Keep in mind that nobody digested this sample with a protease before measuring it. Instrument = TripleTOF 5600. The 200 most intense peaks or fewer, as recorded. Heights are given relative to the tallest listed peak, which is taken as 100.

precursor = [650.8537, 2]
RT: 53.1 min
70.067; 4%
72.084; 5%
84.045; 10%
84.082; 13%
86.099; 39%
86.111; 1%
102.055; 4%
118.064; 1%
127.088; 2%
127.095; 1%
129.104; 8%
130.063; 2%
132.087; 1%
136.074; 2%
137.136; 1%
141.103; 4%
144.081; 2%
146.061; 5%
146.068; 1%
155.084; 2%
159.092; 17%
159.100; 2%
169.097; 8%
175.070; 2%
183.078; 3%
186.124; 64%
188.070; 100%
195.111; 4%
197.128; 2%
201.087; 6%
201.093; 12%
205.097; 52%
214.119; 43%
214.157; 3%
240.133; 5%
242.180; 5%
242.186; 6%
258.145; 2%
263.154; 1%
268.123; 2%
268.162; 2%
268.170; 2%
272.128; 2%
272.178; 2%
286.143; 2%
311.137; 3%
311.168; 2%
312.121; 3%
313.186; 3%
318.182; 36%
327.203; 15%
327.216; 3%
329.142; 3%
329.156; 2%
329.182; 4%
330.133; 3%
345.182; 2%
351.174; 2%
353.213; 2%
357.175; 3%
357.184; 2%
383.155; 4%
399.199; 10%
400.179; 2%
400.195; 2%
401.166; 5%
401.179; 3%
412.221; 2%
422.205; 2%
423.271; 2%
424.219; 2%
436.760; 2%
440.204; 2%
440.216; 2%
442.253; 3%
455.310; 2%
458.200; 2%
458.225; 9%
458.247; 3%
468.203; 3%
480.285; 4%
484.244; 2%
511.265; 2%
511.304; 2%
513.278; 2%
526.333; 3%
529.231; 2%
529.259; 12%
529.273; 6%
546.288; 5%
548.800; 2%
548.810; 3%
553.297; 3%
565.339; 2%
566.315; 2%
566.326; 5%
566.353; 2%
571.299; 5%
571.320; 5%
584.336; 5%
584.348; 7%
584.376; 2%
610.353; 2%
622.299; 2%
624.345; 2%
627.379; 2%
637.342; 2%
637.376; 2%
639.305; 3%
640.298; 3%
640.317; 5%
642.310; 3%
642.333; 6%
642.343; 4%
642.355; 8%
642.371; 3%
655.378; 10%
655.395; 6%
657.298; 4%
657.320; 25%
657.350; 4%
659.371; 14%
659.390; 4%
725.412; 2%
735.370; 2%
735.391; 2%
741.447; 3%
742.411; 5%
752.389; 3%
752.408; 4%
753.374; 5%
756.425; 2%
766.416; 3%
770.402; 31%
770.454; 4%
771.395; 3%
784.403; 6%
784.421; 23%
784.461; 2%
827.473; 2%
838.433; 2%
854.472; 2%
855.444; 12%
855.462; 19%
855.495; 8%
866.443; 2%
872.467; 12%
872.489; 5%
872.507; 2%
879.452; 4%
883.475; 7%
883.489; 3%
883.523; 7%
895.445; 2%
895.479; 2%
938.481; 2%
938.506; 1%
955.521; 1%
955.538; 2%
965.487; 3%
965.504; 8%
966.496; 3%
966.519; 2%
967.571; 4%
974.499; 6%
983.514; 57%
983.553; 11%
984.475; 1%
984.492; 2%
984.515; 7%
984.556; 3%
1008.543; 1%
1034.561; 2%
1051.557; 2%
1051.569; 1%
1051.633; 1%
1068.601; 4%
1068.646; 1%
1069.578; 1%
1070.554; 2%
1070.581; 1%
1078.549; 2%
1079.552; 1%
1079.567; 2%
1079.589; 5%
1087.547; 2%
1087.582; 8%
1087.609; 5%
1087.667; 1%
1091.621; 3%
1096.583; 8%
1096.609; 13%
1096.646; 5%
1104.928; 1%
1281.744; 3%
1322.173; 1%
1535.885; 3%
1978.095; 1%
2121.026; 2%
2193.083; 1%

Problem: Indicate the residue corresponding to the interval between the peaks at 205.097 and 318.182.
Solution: A gap of 113.085 fits leucine or isoleucine (L/I), residue mass 113.084.

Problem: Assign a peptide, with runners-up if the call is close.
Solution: NVIKEAEAQLW, confident, 99%

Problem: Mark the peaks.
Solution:
y1: 205.097
y2: 318.182
y8: 974.499
y9: 1087.582
b2: 214.119
b3: 327.203
b5: 584.336
b6: 655.378
b7: 784.421
b8: 855.462
b9: 983.514
b10: 1096.609
b10^2: 548.810
y9-H2O: 1069.578
y9-NH3: 1070.554
b5-H2O: 566.326
b6-H2O: 637.376
b7-H2O: 766.416
b8-NH3: 838.433
b9-H2O: 965.504
b10-NH3: 1079.589
a2: 186.124
a6: 627.379
a7: 756.425
a9: 955.521
a10: 1068.601
precursor-NH3^2: 642.333
internal EA-H2O: 183.078
internal EA: 201.087
internal KE-H2O: 240.133
internal IK: 242.186
internal KE: 258.145
internal EAE-H2O: 312.121
internal AQL: 313.186
internal KEA: 329.182
internal EAE: 330.133
internal EAEA: 401.166
internal KEAE: 458.225
immonium E-H2O: 84.045
immonium K-NH3: 84.082
immonium L/I: 86.099
immonium E: 102.055
immonium W: 159.092
y9-H2O M+1: 1070.581

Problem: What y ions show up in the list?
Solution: y1, y2, y8 and y9.